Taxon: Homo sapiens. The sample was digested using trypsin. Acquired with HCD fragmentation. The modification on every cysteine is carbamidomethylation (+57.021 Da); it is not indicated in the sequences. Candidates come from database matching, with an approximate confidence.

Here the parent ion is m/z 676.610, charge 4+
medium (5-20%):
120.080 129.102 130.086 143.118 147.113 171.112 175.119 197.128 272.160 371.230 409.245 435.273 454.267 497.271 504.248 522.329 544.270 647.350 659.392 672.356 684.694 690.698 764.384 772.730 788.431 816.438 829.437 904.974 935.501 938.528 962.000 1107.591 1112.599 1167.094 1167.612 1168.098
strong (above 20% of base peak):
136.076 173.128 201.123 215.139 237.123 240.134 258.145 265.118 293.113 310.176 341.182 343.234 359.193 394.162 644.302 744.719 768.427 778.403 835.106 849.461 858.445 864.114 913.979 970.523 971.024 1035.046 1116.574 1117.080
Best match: ISGLTYEIEPIRHSATFEHLVYK (confident)
Theoretical neutral mass: 2702.4068 Da
Backbone bonds with an ion: 17 of 22
Protein match: Disintegrin and metalloproteinase domain-containing protein 21 (ADAM21, Q9UKJ8)
Location: 138-160
Protein's organism: Homo sapiens
Identified fragments: y1 = 147.113; y2 = 310.176; y3 = 409.245; y4 = 522.329; y5 = 659.392; y6 = 788.431; y7 = 935.501; y9 = 1107.591; y14++ = 849.461; y15++ = 913.979; y16++ = 970.523; y16+++ = 647.350; y17++ = 1035.046; y18++ = 1116.574; y18+++ = 744.719; y19++ = 1167.094; y19+++ = 778.403; y21+++ = 835.106; y22+++ = 864.114; b2 = 201.123; b3 = 258.145; b4 = 371.230; b7 = 764.384; y1-H2O = 129.102; y1-NH3 = 130.086; y15-H2O++ = 904.974; b3-H2O = 240.134; b5-H2O = 454.267; a2 = 173.128; a4 = 343.234; p-NH3++++ = 672.356; int. GL-CO = 143.118; int. GL = 171.112; int. LT-H2O = 197.128; int. LT = 215.139; int. TY-CO = 237.123; int. TY = 265.118; int. GLT = 272.160; int. YE = 293.113; int. SGLT = 359.193; int. TYE = 394.162; imm. F = 120.080; imm. Y = 136.076; y16++ iso1 = 971.024; y18++ iso1 = 1117.080